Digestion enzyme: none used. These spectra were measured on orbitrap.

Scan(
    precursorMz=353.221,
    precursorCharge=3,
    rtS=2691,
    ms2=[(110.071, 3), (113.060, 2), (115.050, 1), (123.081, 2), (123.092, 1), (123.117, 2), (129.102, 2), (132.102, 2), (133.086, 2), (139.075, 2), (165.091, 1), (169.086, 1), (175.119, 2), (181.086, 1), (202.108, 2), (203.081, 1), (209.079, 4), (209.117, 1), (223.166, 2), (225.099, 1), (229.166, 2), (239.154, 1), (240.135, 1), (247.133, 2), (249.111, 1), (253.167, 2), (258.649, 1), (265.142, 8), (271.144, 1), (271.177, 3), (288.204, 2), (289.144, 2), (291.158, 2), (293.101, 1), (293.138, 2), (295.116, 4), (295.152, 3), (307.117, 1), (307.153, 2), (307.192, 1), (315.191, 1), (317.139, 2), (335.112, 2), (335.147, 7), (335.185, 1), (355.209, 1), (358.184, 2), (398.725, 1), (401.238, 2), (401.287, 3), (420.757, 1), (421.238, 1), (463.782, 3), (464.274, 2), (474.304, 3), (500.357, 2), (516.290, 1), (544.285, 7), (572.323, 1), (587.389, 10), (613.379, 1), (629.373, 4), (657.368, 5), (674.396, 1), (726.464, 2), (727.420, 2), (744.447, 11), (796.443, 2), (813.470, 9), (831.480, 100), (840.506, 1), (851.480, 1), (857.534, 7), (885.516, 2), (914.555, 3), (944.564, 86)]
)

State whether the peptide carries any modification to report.
No, there is none to report.

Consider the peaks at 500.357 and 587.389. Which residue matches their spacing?
The distance between the peaks is 87.032, which fits the residue mass of serine (S), 87.032.

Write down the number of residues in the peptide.
Peptide length = 9 residues.

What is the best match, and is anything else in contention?
ISNRSVLRL
Est. probability: 99%

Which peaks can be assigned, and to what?
132.102: y1 | 271.144: b5-NH3²⁺ | 271.177: y2-NH3 | 288.204: y2 | 358.184: SNR internal | 401.287: y3 | 420.757: y7-NH3²⁺ | 463.782: b8²⁺ | 464.274: y8-NH3²⁺ | 500.357: y4 | 587.389: y5 | 629.373: a6 | 657.368: b6 | 726.464: y6-NH3 | 840.506: y7-NH3 | 857.534: y7 | 944.564: y8

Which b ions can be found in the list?
b6 and b8.

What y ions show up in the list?
y1, y2, y3, y4, y5, y7 and y8.

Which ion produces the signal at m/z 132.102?
The ion y1 accounts for m/z 132.102: the last residue (L), charge 1+.

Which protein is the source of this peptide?
Protein phosphatase 1 regulatory subunit 37 (PPP1R37, O75864), residues 358 to 366.